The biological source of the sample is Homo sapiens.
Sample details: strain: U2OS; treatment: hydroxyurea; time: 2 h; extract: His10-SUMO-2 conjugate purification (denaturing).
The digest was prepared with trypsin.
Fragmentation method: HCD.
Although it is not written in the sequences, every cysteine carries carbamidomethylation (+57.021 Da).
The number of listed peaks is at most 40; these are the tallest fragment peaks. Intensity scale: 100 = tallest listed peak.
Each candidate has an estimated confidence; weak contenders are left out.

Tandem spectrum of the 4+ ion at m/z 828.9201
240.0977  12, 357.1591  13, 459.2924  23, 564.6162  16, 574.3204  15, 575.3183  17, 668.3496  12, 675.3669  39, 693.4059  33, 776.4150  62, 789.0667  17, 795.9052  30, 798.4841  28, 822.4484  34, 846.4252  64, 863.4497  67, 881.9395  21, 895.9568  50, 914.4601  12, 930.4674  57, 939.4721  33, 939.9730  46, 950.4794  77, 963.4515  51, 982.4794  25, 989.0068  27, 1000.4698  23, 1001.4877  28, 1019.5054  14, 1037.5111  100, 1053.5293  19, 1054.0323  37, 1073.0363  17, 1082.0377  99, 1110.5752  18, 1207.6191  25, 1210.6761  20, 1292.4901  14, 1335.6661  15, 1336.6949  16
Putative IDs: {"[Gln->pyro-Glu]-QNLRVVECKPQPCVVSVEGLSSSTTDAQLK": 0.99}
Elemental formula: C139H234N40O49S2
Precursor mass error: +0.7 ppm
Share of listed intensity explained: 77%
Cleavages seen: 19 of 29
Protein match: RNA-binding protein 33 (RBM33, Q96EV2)
Position in protein: 1086-1115
Species: Homo sapiens
Residues whose order the peaks leave open: Q1-V6, P12-V14, A27-K30
Labelled peaks: y(4) = 459.2924 | y(5) = 574.3204 | y(6) = 675.3669 | y(7) = 776.4150 | y(8) = 863.4497 | y(9) = 950.4794 | y(10) = 1037.5111 | b(6) = 693.4059 | b(7) = 822.4484 | b(8) = 982.4794 | b(9) = 1110.5752 | b(10) = 1207.6191 | b(11)++ = 668.3496 | b(14)++ = 846.4252 | b(14)+++ = 564.6162 | b(15)++ = 895.9568 | b(16)++ = 939.4721 | b(17)++ = 989.0068 | b(18)++ = 1053.5293 | b(19)++ = 1082.0377 | y(10)-H2O = 1019.5054 | b(16)-H2O++ = 930.4674 | b(19)-H2O++ = 1073.0363 | int. PCV = 357.1591 | b(16)++ 13C = 939.9730 | b(18)++ 13C = 1054.0323